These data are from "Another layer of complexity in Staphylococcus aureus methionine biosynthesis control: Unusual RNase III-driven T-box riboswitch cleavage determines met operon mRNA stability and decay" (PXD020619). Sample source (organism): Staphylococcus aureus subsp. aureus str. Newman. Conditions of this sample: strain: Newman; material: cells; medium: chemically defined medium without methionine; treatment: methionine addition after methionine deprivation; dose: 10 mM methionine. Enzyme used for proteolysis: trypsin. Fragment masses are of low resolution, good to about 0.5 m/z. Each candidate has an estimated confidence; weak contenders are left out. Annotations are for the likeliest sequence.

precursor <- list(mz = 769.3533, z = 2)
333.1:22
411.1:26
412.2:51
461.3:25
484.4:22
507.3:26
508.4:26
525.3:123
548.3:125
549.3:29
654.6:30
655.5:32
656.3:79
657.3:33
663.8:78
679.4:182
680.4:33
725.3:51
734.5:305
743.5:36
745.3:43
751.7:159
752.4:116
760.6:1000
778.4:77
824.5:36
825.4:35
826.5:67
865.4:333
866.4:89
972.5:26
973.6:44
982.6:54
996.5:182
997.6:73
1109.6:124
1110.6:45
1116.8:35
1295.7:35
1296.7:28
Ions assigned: y3 333.1; b4-H2O 411.1; b4-NH3 412.2; y4 461.3; b5-NH3 525.3; y5 548.3; y5 isotope 549.3; b6-NH3 656.3; b6-NH3 isotope 657.3; y6 679.4; y6 isotope 680.4; precursor-H2O^2 760.6; y7 778.4; y8 865.4; y8 isotope 866.4; b9-H2O 972.5; y9 996.5; y9 isotope 997.6; y10 1109.6; y10 isotope 1110.6; y12 1295.7; y12 isotope 1296.7
Proposed peptides:
#1 QNGELMSVMSQGEK [very high, 99%]
Chemical formula: C61H104N18O24S2
Calculated monoisotopic mass: 1536.6912 Da
Error: +0.5 ppm
Explained intensity: 70%
Bonds covered: 9 of 13
Protein match: Alkylhydroperoxidase AhpD family protein (NWMN_2371, A0A0H3KIR5)
Position in protein: 8-21
Observed mass: 1536.692 Da
Residues the ladder does not order: Q1-N2, G3-E4, G12-K14